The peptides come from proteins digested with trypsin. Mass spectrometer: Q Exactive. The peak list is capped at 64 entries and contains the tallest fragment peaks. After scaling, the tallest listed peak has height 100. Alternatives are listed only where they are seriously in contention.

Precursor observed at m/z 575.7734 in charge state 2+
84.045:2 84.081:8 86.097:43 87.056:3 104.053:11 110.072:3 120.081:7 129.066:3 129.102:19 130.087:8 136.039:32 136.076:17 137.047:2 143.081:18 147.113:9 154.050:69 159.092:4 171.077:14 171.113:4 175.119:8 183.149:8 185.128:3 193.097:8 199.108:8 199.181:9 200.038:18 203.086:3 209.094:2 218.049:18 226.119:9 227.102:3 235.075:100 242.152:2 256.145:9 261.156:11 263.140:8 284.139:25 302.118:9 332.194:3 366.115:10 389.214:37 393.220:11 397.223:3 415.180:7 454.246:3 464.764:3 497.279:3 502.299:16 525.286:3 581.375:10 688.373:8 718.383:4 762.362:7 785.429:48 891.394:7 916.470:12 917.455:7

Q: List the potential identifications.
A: {"SM[Oxidation]MPWIGANK": "secure"}

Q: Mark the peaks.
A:
147.113: y1
261.156: y2
332.194: y3
389.214: y4
502.299: y5
688.373: y6
785.429: y7
393.220: y7++
916.470: y8
235.075: b2
366.115: b3
129.102: y1-H2O
130.087: y1-NH3
171.077: b2-CH4SO
302.118: b3-CH4SO
129.066: int. GA
171.113: int. IG
242.152: int. IGA
256.145: int. PW-CO
284.139: int. PW
397.223: int. PWI
415.180: int. MPW
454.246: int. PWIG
525.286: int. PWIGA
84.081: immonium K-NH3
86.097: immonium L/I
87.056: immonium N
104.053: immonium M
159.092: immonium W

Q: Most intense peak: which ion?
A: m/z 235.075 is identified as b2, representing the first 2 residues (SM), charge 1+.